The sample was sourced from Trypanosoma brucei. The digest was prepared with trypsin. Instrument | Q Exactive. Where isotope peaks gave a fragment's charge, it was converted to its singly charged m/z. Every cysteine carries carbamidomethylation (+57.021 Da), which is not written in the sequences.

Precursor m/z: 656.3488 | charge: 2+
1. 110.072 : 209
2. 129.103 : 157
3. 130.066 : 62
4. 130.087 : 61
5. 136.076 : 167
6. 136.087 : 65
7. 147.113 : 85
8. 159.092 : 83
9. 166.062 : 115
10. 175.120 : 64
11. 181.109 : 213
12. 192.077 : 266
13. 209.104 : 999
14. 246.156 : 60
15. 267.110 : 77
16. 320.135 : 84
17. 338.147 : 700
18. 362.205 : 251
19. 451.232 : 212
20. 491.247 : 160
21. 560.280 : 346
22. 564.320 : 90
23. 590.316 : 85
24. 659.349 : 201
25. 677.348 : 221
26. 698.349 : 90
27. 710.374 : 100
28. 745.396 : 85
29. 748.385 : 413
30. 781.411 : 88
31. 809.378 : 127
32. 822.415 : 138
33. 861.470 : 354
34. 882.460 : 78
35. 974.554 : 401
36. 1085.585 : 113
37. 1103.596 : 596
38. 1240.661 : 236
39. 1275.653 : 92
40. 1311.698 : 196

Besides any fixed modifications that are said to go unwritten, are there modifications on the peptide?
No, there is none to report.

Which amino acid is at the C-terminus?
Residue: lysine (K).

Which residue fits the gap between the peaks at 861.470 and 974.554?
The separation is 113.084, consistent with leucine or isoleucine (L/I) at residue mass 113.084.

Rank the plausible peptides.
1. AHELLASVEGGTK (confidence 99%)

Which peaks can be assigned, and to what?
110.072 (H immonium); 129.103 (y1-H2O); 130.087 (y1-NH3); 147.113 (y1); 181.109 (a2); 209.104 (b2); 267.110 (internal HE); 320.135 (b3-H2O); 338.147 (b3); 362.205 (y4); 451.232 (b4); 491.247 (y5); 564.320 (b5); 590.316 (y6); 677.348 (y7); 748.385 (y8); 861.470 (y9); 974.554 (y10); 1085.585 (y11-H2O); 1103.596 (y11); 1240.661 (y12); 1311.698 (p)

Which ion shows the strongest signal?
Peak m/z 209.104 -> b2: the first 2 residues (AH), charge 1+.

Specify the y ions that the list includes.
y1, y4, y5, y6, y7, y8, y9, y10, y11 and y12.

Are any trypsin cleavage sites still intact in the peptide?
Zero missed sites.